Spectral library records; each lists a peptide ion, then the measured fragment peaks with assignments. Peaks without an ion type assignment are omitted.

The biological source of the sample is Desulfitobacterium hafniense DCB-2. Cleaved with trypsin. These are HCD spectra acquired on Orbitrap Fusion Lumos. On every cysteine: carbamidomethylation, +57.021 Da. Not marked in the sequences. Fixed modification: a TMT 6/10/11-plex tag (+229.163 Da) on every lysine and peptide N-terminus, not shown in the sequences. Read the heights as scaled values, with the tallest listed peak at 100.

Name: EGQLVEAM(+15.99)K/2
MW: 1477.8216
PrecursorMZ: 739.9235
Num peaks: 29
230.172 38 intact tag
299.173 1 int GQL
331.220 9 a1
359.216 13 b1
359.252 1 y1-17
376.278 14 y1
388.242 2 a2
416.237 7 b2
459.316 12 y2-64
516.302 10 a3
530.354 13 y3-64
544.297 34 b3
594.351 1 y3
629.386 10 a4
657.381 24 b4
659.397 14 y4-64
707.924 100 precursor-64^2+
723.397 1 y4
728.454 10 a5
756.450 23 b5
758.466 11 y5-64
857.499 7 a6
871.550 7 y6-64
885.493 26 b6
928.535 3 a7
956.530 16 b7
999.609 1 y7-64
1039.567 4 b8-64
1056.627 7 y8-64
Assignment confidence: 99%

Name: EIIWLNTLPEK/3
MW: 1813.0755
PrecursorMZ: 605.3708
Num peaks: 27
102.056 2 imm E
159.093 16 imm W
188.104 2 int NT-28
198.089 14 int NT-18
199.109 5 int PE-28
216.099 8 int NT
227.105 2 int PE
228.136 3 int LN
230.172 28 intact tag
301.692 11 y3^2+
359.216 13 b1
376.279 46 y1
444.306 6 a2
472.300 28 b2
487.312 3 y2-18
505.322 17 y2
557.390 3 a3
585.385 71 b3
602.375 100 y3
715.461 3 y4
743.469 7 a4
771.465 53 b4
884.550 23 b5
998.592 13 b6
1081.630 6 b7-18
1082.633 8 b7-18 isotope
1099.644 3 b7
Assignment confidence: 99%

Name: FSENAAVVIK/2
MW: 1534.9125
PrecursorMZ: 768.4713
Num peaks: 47
120.082 2 imm F
186.089 3 int NA
217.083 2 int SE
230.172 92 intact tag
242.152 2 int AAV
257.126 5 int NAA
270.183 3 int AVV
331.127 4 int SEN
349.247 23 a1
356.196 5 int NAAV
376.279 57 y1
377.242 27 b1
386.169 2 int ENAA
402.165 4 int SENA
436.280 7 a2
464.275 17 b2
489.364 44 y2
565.323 14 a3
575.308 2 b3-18
588.434 44 y3
593.318 30 b3
679.367 9 a4
687.503 22 y4
707.362 43 b4
750.405 21 a5
758.540 20 y5
759.465 5 precursor-18^2+
759.957 8 precursor-17^2+
778.400 62 b5
821.442 13 a6
829.578 13 y6
831.425 3 b6-18
832.413 4 b6-17
849.438 100 b6
920.512 13 a7
930.494 2 b7-18
931.482 4 b7-17
943.621 13 y7
948.506 85 b7
1019.580 4 a8
1029.559 2 b8-18
1030.550 3 b8-17
1047.576 56 b8
1054.653 2 y8-18
1072.665 8 y8
1159.697 12 y9
1160.662 17 b9
Assignment confidence: 99%

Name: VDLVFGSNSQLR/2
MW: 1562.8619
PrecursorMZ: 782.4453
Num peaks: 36
120.082 8 imm F
158.093 7 y1-17
175.120 34 y1
205.098 5 int FG
230.172 55 intact tag
271.179 8 y2-17
288.205 5 y2
301.246 25 a1
329.241 17 b1
406.176 6 int FGSN
416.264 6 y3
444.269 100 b2
503.298 5 y4
529.361 9 a3
557.354 44 b3
600.315 5 y5-17
628.426 8 a4
656.423 59 b4
704.374 5 y6
744.368 6 y7-17
761.394 18 y7
773.439 14 precursor-18^2+
803.492 25 b5
860.513 18 b6
890.454 4 y8-18
891.438 4 y8-17
908.464 44 y8
919.551 5 a7
947.545 15 b7
1007.535 28 y9
1061.592 7 b8
1120.618 91 y10
1130.607 6 b9-18
1148.623 6 b9
1218.620 6 y11-17
1235.645 52 y11
Assignment confidence: 99%